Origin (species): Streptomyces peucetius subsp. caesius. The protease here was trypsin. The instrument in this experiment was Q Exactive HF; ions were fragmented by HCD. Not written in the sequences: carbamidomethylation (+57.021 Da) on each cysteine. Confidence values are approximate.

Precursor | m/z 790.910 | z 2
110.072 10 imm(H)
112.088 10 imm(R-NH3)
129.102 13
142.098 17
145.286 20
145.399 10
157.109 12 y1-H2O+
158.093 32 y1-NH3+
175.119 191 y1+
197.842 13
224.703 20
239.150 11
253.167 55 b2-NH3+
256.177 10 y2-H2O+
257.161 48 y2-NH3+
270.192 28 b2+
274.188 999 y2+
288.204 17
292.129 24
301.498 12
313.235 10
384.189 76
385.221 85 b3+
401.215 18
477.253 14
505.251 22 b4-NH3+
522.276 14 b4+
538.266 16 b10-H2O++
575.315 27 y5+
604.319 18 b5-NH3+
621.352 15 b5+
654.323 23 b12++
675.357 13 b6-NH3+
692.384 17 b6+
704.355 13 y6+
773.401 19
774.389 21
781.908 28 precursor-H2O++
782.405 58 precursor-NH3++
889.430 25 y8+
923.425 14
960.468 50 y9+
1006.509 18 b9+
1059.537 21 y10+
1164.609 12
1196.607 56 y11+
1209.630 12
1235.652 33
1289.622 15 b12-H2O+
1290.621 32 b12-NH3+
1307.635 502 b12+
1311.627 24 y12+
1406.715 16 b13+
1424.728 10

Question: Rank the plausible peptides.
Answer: LRDHVAGQESVDVR - firm, 99%

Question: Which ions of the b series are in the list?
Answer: b2, b3, b4, b5, b6, b9, b12 and b13.

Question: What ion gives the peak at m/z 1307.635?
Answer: That's b12+ at m/z 1307.635, in other words the first 12 residues (LRDHVAGQESVD), charge 1+.